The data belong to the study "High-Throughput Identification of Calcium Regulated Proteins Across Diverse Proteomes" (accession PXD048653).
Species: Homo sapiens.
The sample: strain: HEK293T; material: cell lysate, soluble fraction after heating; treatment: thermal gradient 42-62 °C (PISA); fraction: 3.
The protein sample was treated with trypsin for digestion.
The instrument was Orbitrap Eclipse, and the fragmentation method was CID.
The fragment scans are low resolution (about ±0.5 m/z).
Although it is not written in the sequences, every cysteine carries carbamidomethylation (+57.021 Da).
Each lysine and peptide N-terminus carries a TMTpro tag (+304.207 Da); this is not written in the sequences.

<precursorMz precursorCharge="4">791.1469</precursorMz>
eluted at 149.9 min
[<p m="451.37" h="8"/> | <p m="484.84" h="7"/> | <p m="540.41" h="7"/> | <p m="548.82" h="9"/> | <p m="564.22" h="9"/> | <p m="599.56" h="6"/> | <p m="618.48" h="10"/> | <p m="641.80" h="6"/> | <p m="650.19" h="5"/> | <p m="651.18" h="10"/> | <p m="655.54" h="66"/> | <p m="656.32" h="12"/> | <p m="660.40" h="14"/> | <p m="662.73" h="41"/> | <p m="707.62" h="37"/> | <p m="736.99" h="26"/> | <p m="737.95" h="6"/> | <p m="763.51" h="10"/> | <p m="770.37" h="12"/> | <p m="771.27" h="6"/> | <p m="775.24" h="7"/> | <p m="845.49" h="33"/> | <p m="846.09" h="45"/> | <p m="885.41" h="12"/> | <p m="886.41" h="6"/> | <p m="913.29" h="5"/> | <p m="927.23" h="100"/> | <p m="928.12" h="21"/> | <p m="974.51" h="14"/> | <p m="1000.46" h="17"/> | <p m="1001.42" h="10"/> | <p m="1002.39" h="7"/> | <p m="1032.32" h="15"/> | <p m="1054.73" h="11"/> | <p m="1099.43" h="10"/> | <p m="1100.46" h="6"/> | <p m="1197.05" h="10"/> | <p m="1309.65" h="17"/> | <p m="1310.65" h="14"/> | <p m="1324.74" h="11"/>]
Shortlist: {"HGGLSLVQTTDYIYPIVDDPYMM(+15.99)GR": "45%", "HGGLSLVQTTDYIYPIVDDPYM(+15.99)MGR": "40%"}
The doubt is over which residue is modified.
From protein: Selenide, water dikinase 1 (SEPHS1, P49903); Location: 77-101; Taxon: Homo sapiens; Observed mass: 3160.558 Da
Fragment annotation for the leading candidate: 484.84 -> b7++; 548.82 -> b8++; 599.56 -> b9++; 650.19 -> b10++; 655.54 -> y11++; 707.62 -> b11++; 736.99 -> y12++; 770.37 -> y6; 771.27 -> y6 isotope; 845.49 -> b13++; 885.41 -> y7; 886.41 -> y7 isotope; 927.23 -> b14++; 1000.46 -> y8; 1001.42 -> y8 isotope; 1032.32 -> b16++; 1099.43 -> y9; 1100.46 -> y9 isotope; 1197.05 -> b19++; 1309.65 -> y11; 1310.65 -> y11 isotope